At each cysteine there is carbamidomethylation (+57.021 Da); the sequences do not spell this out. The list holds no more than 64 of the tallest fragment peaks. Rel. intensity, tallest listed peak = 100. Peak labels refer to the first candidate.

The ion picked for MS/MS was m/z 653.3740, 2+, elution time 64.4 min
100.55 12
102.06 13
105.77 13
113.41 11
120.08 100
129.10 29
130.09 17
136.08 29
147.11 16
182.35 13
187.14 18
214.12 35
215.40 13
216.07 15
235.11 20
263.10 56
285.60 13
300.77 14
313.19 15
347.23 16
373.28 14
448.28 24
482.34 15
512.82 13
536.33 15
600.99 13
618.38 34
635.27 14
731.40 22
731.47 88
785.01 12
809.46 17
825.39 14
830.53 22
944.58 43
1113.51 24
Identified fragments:
120.08  imm(F)
731.47  y7
263.10  b2
944.58  y9
214.12  VN internal
618.38  y6
129.10  y1-H2O
448.28  y4
830.53  y8
235.11  a2
130.09  y1-NH3
147.11  y1
347.23  y3
313.19  VNV internal
Putative peptide: FDVNVIGLTLSK
Match confidence: near certain
Close rivals: none in contention
Elemental formula: C60H100N14O18
Calculated mass: 1304.7340 Da
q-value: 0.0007

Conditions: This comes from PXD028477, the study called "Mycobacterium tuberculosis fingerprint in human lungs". The study covers Homo sapiens and Mycobacterium tuberculosis H37Rv. Experimental condition: material: exhaled breath condensate; extract: total protein, trypsin digest. The digestion used trypsin. Run on Q Exactive HF-X.